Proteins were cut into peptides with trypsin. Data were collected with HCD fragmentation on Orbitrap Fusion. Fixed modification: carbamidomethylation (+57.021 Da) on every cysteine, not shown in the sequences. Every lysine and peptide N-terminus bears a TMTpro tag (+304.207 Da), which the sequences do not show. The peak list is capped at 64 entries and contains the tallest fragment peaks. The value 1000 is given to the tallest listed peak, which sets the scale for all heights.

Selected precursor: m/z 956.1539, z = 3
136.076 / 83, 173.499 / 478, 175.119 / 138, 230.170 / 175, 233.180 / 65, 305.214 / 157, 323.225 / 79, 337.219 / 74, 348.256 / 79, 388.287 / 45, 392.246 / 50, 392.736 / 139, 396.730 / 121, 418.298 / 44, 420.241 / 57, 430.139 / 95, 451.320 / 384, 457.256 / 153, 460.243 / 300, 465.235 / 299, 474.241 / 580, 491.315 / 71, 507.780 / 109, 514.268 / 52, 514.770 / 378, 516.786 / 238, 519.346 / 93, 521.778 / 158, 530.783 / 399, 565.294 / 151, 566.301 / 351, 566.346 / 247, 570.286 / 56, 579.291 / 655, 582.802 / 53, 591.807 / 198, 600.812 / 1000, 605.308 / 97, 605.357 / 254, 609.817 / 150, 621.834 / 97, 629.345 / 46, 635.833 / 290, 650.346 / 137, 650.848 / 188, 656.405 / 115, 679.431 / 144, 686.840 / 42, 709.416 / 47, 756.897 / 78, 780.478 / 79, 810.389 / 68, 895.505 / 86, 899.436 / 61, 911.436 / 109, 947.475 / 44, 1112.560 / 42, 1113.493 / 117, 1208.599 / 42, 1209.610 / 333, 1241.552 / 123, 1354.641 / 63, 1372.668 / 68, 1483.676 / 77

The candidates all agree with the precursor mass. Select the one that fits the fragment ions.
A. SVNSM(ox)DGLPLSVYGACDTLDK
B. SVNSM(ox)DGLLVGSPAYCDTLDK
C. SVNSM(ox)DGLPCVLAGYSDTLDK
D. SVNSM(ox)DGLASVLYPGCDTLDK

Candidate D: SVNSM(ox)DGLASVLYPGCDTLDK. Matches among the b and y ions: 8 for A, 8 for B, 8 for C and 13 for D.

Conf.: confident
Peak identities:
imm Y: 136.076
whole tag: 305.214
b1: 392.246
y1: 451.320
b2: 491.315
y2: 566.346
y8 2+: 605.308
b3: 605.357
y3: 679.431
y9 2+: 686.840
y4: 780.478
y5: 895.505
b7-CH4SO: 947.475
y7: 1112.560
y8: 1209.610
y9: 1372.668
Another precursor seems to contribute: TIHQEDELIEIQSDTGTWYQR, charge 3, m/z 956.14; its peaks: y1 175.119, b2 519.346, b3 656.405, y6 810.389, y7 911.436, y9 1113.493, y10 1241.552, y11 1354.641, y12 1483.676